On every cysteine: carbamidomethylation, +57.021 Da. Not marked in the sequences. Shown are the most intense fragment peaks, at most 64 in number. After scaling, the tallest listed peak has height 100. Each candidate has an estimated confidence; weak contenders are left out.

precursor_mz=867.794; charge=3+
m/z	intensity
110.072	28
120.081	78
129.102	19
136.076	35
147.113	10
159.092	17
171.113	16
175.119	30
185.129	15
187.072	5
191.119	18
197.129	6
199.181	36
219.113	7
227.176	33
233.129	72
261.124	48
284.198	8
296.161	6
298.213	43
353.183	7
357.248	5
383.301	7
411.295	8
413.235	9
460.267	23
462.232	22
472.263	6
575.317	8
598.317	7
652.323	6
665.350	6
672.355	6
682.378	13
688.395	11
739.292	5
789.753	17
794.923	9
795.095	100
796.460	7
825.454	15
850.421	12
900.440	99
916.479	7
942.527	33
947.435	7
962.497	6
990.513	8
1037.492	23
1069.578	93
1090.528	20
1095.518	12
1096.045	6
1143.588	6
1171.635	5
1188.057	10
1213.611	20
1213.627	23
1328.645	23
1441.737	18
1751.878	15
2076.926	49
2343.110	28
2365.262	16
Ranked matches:
  FAPPTTATLLFIDGSPFHLLGNSGK [99%]
Mods: none
Formula: C122H185N29O34
Backbone bonds with an ion: 12 of 24
Observed mass: 2600.360 Da
Residues the ladder does not order: F1-A2, P4-L10, G14-S15, P16-F17, G21-G24
What each peak is: 110.072 [H immonium] | 120.081 [F immonium] | 129.102 [y1-H2O+] | 147.113 [y1+] | 191.119 [a2+] | 219.113 [b2+] | 284.198 [int. LLG] | 296.161 [int. PPT] | 413.235 [y8++] | 462.232 [y5+] | 575.317 [y6+] | 598.317 [y12-H2O++] | 688.395 [y7+] | 794.923 [y15++] | 795.095 [y23+++] | 825.454 [y8+] | 1069.578 [y10+] | 1143.588 [y22++] | 1213.627 [y12+] | 1328.645 [y13+] | 1441.737 [y14+] | 2365.262 [y23-H2O+]

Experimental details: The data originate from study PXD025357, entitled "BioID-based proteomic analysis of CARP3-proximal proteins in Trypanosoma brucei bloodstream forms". The analysed material came from Trypanosoma brucei. Experimental condition: material: cells; time: bloodstream form. Proteolytic enzyme: trypsin. Analysis was carried out on Q Exactive. Note that fragments of known charge are reported as if singly charged.